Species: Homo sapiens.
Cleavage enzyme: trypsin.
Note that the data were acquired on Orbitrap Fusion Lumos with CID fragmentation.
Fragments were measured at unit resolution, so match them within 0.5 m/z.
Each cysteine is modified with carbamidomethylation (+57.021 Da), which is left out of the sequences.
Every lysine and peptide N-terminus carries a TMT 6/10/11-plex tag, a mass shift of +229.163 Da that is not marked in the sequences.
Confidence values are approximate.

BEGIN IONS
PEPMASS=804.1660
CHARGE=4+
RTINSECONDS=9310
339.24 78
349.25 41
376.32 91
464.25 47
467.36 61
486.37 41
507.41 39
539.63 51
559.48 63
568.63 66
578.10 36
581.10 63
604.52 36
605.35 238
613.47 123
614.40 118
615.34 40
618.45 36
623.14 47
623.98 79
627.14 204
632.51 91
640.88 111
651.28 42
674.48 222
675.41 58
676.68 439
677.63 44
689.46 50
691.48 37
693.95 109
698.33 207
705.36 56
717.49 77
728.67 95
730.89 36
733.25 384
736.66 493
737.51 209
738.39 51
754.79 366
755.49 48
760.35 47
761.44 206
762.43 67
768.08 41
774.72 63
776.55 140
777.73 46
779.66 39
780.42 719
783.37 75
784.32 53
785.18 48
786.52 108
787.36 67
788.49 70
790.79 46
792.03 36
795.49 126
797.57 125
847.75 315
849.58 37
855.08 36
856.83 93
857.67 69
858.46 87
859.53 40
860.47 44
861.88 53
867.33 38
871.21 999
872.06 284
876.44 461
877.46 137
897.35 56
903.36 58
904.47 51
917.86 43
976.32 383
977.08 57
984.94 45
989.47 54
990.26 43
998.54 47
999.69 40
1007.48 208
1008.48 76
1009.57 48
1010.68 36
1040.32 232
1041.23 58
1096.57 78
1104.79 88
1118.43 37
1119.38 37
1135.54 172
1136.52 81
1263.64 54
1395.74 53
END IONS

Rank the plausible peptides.
EVMQVLSHVVLEFPLQQMDSPLDSSR
Chance of being right: 99%

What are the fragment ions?
y3 (349.25), y4 (464.25), b9++ (627.14), y11++ (632.51), y6 (674.48), y6 13C (675.41), b10++ (676.68), b4 (717.49), b11++ (733.25), y7 (761.44), y7 13C (762.43), b12++ (797.57), y8-H2O (858.46), y8-H2O 13C (859.53), b13++ (871.21), y8 (876.44), y8 13C (877.46), b15++ (976.32), y9-H2O (989.47), b7-H2O (998.54), y9 (1007.48), y9 13C (1008.48), b16++ (1040.32), y10 (1135.54), y10 13C (1136.52), y11 (1263.64)

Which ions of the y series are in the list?
y3, y4, y6, y7, y8, y9, y10 and y11.

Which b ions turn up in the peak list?
b4, b9, b10, b11, b12, b13, b15 and b16.

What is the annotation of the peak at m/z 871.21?
The ion b13++ accounts for m/z 871.21: the first 13 residues (EVMQVLSHVVLEF), charge 2+.

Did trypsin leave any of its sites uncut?
Missed sites: 0.